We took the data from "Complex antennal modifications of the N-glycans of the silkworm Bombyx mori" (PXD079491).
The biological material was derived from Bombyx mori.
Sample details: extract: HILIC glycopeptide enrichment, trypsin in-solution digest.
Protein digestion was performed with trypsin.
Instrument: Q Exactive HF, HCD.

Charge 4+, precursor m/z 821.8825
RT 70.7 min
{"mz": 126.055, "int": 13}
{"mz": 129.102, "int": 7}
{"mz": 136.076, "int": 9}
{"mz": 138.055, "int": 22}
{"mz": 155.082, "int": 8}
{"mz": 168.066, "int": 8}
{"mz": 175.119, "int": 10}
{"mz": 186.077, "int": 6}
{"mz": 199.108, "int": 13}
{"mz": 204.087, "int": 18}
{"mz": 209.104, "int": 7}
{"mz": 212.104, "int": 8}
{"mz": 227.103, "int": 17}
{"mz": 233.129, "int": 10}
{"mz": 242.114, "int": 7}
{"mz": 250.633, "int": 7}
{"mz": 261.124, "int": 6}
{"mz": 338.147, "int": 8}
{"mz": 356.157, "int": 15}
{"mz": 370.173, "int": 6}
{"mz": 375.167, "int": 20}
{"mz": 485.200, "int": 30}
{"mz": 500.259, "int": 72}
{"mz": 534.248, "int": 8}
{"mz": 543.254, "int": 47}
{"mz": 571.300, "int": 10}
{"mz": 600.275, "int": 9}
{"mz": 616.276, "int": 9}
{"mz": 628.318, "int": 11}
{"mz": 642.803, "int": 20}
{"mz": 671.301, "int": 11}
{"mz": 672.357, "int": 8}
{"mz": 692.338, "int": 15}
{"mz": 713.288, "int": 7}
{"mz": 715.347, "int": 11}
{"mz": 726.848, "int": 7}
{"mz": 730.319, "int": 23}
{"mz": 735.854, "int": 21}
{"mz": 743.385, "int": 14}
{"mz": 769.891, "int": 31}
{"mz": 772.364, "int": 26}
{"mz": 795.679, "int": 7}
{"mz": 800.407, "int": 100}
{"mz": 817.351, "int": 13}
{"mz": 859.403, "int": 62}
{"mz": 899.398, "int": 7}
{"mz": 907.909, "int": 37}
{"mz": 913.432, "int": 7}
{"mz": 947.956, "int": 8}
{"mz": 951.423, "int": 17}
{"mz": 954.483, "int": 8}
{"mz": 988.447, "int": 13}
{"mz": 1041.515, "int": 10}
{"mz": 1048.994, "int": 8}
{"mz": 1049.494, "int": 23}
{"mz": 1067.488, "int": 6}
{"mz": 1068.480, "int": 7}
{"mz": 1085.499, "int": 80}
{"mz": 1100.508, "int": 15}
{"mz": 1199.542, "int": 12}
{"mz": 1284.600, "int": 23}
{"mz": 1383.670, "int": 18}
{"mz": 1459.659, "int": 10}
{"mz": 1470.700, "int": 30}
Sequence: [Carbamidomethyl]-RPPYTQPGSQDVSPGGGSPYNPESGSQPNNR
Match confidence: 35%
Competing matches: none
Neutral mass: 3283.501 Da
Assignments:
{"mz": 126.055, "int": 13} <n/a>
{"mz": 129.102, "int": 7} <n/a>
{"mz": 136.076, "int": 9} <imm Y>
{"mz": 138.055, "int": 22} <n/a>
{"mz": 155.082, "int": 8} <internal PG>
{"mz": 168.066, "int": 8} <n/a>
{"mz": 175.119, "int": 10} <y1>
{"mz": 186.077, "int": 6} <n/a>
{"mz": 199.108, "int": 13} <internal PE-28>
{"mz": 204.087, "int": 18} <n/a>
{"mz": 209.104, "int": 7} <n/a>
{"mz": 212.104, "int": 8} <internal NP>
{"mz": 227.103, "int": 17} <internal PE>
{"mz": 233.129, "int": 10} <internal PY-28>
{"mz": 242.114, "int": 7} <internal PGS>
{"mz": 250.633, "int": 7} <y4^2>
{"mz": 261.124, "int": 6} <internal PY>
{"mz": 338.147, "int": 8} <n/a>
{"mz": 356.157, "int": 15} <internal PGGGS>
{"mz": 370.173, "int": 6} <internal QPGS>
{"mz": 375.167, "int": 20} <internal PYN>
{"mz": 485.200, "int": 30} <internal PGSQD>
{"mz": 500.259, "int": 72} <y4>
{"mz": 534.248, "int": 8} <y10-18^2>
{"mz": 543.254, "int": 47} <y10^2>
{"mz": 571.300, "int": 10} <b4>
{"mz": 600.275, "int": 9} <y11^2>
{"mz": 616.276, "int": 9} <n/a>
{"mz": 628.318, "int": 11} <y5>
{"mz": 642.803, "int": 20} <b11^2>
{"mz": 671.301, "int": 11} <n/a>
{"mz": 672.357, "int": 8} <n/a>
{"mz": 692.338, "int": 15} <b12^2>
{"mz": 713.288, "int": 7} <n/a>
{"mz": 715.347, "int": 11} <y6>
{"mz": 726.848, "int": 7} <b13-18^2>
{"mz": 730.319, "int": 23} <n/a>
{"mz": 735.854, "int": 21} <b13^2>
{"mz": 743.385, "int": 14} <n/a>
{"mz": 769.891, "int": 31} <n/a>
{"mz": 772.364, "int": 26} <y7>
{"mz": 795.679, "int": 7} <n/a>
{"mz": 800.407, "int": 100} <b6>
{"mz": 817.351, "int": 13} <n/a>
{"mz": 859.403, "int": 62} <y8>
{"mz": 899.398, "int": 7} <y18-17^2>
{"mz": 907.909, "int": 37} <y18^2>
{"mz": 913.432, "int": 7} <b18^2>
{"mz": 947.956, "int": 8} <n/a>
{"mz": 951.423, "int": 17} <y19^2>
{"mz": 954.483, "int": 8} <b8>
{"mz": 988.447, "int": 13} <y9>
{"mz": 1041.515, "int": 10} <b9>
{"mz": 1048.994, "int": 8} <n/a>
{"mz": 1049.494, "int": 23} <n/a>
{"mz": 1067.488, "int": 6} <y10-18>
{"mz": 1068.480, "int": 7} <y10-17>
{"mz": 1085.499, "int": 80} <y10>
{"mz": 1100.508, "int": 15} <b21^2>
{"mz": 1199.542, "int": 12} <y11>
{"mz": 1284.600, "int": 23} <b11>
{"mz": 1383.670, "int": 18} <b12>
{"mz": 1459.659, "int": 10} <y13>
{"mz": 1470.700, "int": 30} <b13>